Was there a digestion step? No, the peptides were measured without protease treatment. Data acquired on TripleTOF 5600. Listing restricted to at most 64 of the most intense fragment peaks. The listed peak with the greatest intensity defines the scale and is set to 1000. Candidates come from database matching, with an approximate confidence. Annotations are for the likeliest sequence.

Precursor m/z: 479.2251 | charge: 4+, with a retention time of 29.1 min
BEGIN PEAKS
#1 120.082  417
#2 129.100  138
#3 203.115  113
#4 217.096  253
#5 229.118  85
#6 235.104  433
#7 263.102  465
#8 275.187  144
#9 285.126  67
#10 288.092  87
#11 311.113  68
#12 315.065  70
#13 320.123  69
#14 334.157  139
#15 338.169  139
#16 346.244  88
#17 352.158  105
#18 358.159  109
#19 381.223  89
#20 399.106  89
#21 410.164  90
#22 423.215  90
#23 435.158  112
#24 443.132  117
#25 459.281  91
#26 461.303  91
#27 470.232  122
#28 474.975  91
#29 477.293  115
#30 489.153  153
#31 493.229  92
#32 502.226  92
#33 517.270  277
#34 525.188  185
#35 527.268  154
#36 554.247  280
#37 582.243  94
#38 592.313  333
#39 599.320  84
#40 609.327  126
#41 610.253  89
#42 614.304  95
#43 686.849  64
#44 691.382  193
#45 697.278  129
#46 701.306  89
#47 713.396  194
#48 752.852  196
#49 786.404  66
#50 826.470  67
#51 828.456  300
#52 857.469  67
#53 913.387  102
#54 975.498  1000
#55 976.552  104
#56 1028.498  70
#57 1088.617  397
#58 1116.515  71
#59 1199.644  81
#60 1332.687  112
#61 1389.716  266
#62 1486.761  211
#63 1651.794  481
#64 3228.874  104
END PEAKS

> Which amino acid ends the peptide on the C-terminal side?
K, that is, lysine.

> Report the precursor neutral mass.
Mass (neutral) 1912.871 Da, computed as (m/z − 1.00728) × 4.

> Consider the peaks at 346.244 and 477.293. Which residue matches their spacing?
Between the peaks lies a gap of 131.049, matching methionine (M), for which the residue mass is 131.040.

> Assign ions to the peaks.
346.244 y3
477.293 y4
592.313 y5
691.382 y6
828.456 y7
975.498 y8
1088.617 y9
609.327 y10^2
1332.687 y11
1389.716 y12
752.852 y13^2
502.226 y13^3
1651.794 y14
263.102 b2
410.164 b3
525.188 b4
129.100 y1-H2O
459.281 y4-H2O
1199.644 y10-H2O
686.849 y12-NH3^2
235.104 a2
474.975 p-NH3^4
320.123 int. FDG
352.158 int. HVD
358.159 int. DEI
435.158 int. DFDG
527.268 int. EIFH
120.082 F immonium

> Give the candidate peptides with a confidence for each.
{"FDFDGDEIFHVDMAKK": "near certain"}

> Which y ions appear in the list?
y3, y4, y5, y6, y7, y8, y9, y10, y11, y12, y13 and y14.

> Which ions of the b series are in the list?
b2, b3 and b4.

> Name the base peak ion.
Peak m/z 975.498 -> y8: the last 8 residues (FHVDMAKK), charge 1+.